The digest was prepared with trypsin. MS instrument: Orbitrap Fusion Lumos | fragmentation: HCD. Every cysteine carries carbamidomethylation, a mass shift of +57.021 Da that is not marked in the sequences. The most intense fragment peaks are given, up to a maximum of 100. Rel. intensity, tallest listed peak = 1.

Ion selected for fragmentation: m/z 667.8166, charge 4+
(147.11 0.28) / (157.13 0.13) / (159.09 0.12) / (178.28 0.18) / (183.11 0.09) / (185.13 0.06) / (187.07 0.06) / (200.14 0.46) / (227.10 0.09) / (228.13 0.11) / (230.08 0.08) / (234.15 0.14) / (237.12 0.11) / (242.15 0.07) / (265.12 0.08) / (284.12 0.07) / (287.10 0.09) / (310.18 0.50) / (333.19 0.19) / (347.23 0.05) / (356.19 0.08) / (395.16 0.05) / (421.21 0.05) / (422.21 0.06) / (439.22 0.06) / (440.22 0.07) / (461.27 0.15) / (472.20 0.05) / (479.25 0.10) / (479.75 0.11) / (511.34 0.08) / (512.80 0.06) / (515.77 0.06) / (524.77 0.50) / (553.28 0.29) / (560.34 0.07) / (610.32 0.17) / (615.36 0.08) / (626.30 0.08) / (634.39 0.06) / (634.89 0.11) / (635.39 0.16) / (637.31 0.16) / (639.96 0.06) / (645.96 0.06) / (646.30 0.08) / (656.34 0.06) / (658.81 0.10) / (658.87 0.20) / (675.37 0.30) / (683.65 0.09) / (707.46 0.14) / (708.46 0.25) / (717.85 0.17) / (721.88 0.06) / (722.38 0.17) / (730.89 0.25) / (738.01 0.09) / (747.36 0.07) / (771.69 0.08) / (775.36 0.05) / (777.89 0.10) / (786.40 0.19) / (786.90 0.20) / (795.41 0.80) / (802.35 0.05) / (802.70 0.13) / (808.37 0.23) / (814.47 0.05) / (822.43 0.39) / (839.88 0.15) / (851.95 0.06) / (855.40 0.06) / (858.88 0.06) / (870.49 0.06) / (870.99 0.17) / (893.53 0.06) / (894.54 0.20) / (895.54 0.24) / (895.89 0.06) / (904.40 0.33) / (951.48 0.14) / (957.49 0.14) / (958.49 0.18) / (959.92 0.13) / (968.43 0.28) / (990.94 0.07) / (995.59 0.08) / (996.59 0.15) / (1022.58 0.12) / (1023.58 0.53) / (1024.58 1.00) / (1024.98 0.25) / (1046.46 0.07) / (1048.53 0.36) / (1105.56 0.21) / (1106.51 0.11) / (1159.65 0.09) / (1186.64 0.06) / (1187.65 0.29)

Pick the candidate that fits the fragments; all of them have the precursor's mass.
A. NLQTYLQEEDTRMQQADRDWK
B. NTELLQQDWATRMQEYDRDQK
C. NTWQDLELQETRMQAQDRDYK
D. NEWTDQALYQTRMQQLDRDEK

A
The number of matched b and y ions is 15 for A, 2 for B, 2 for C and 2 for D.

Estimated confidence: confident
Fragment assignments: 147.11 y1 | 159.09 imm. W | 200.14 a2 | 228.13 b2 | 333.19 y2 | 356.19 b3 | 645.96 y15³⁺ | 658.81 y10-NH3²⁺ | 683.65 y16³⁺ | 717.85 y11²⁺ | 738.01 y17³⁺ | 771.69 y18³⁺ | 775.36 y12²⁺ | 839.88 y13²⁺ | 895.89 y14-NH3²⁺ | 904.40 y14²⁺ | 959.92 y15-NH3²⁺ | 968.43 y15²⁺ | 1024.98 y16²⁺ | 1106.51 y17²⁺